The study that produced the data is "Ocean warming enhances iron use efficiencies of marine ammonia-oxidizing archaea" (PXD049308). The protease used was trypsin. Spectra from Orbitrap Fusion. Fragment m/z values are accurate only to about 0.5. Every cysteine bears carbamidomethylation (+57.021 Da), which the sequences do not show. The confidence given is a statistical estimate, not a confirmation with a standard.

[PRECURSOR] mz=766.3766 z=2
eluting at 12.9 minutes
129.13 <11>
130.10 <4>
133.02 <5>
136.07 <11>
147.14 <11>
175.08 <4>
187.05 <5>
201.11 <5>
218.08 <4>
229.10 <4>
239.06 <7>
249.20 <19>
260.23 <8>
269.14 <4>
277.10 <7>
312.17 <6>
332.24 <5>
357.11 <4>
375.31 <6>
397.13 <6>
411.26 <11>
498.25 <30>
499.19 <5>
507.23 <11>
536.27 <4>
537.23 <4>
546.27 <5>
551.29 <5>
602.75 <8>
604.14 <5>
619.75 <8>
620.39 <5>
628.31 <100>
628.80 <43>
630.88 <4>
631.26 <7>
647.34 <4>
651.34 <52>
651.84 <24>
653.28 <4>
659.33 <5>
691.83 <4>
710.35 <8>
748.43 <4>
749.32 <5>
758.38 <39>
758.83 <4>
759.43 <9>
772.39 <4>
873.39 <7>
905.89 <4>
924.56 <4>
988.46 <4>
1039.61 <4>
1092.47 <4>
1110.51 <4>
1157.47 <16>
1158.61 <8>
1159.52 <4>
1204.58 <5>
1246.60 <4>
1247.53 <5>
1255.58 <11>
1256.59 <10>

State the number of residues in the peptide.
Peptide length = 14 residues.

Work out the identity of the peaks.
y1 (147.14) | y2 (218.08) | y3 (332.24) | y5 (546.27) | y7 (758.38) | y8 (873.39) | y10^2 (551.29) | y12 (1255.58) | y12^2 (628.31) | b2 (277.10) | b6 (659.33) | y1-H2O (129.13) | y2-NH3 (201.11) | a2 (249.20) | a6 (631.26) | y12 13C (1256.59)

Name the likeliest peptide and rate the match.
1. YLPGNNDPDTINAK (0.99)

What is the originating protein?
Uncharacterized protein (Nmar_0895, A9A280), residues 183 to 196.

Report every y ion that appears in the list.
y1, y2, y3, y5, y7, y8, y10 and y12.

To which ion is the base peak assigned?
The m/z 628.31 peak is y12^2, meaning the last 12 residues (PGNNDPDTINAK), charge 2+.

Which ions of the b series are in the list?
b2 and b6.